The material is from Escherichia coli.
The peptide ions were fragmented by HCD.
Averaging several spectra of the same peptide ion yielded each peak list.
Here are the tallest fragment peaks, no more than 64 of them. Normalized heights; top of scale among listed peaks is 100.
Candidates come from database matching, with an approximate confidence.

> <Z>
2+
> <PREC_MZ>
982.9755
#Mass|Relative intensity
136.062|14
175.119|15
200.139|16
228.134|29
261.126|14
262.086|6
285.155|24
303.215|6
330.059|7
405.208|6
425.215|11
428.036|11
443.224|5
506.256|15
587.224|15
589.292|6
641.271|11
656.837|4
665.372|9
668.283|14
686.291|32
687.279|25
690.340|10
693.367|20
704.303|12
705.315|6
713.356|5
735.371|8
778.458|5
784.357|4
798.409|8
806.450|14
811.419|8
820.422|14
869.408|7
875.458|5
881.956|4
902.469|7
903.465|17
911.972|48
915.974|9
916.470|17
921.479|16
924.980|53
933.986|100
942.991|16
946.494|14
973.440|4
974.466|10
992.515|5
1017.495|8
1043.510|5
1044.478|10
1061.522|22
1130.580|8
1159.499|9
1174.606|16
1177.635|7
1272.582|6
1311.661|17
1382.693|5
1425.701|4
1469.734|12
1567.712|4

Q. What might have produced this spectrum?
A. NIGISAHIDAGKTT[+79.9663]TTER (90%); else NIGISAHIDAGKT[+79.9663]TTTER (10%)
Same sequence; the site is what is uncertain.

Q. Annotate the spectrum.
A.
precursor-H3PO4^2+: 933.986
b2: 228.134
b3: 285.155
y10-H3PO4: 1061.522
b7: 693.367
y12-H3PO4: 1311.661
b9-H2O: 903.465
b9: 921.479
a2: 200.139
y11-H3PO4: 1174.606
y1: 175.119
y4: 506.256
y9-H3PO4: 946.494
b8: 806.450
y16-H3PO4^2+: 820.422
y14-H3PO4: 1469.734
precursor-NH3^2+: 974.466
y6-H3PO4: 690.340
y9: 1044.478
a7: 665.372
y10: 1159.499
y14-H3PO4^2+: 735.371
y16^2+: 869.408
b12: 1177.635
y5-H3PO4: 589.292
y3: 405.208
y11: 1272.582
y8-H3PO4: 875.458
b10: 992.515
y13-H3PO4: 1382.693
a8: 778.458
y14^2+: 784.357
y8: 973.440
y14: 1567.712

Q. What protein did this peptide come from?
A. Elongation factor G (fusA, P0A6M8), residues 12 to 29.

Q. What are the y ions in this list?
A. y1, y3, y4, y8, y9, y10, y11, y14 and y16.

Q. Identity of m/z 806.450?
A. Assignment for m/z 806.450: b8, i.e. the first 8 residues (NIGISAHI), charge 1+.

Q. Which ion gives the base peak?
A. For m/z 933.986, the assignment is precursor-H3PO4^2+: the whole peptide after loss of phosphoric acid.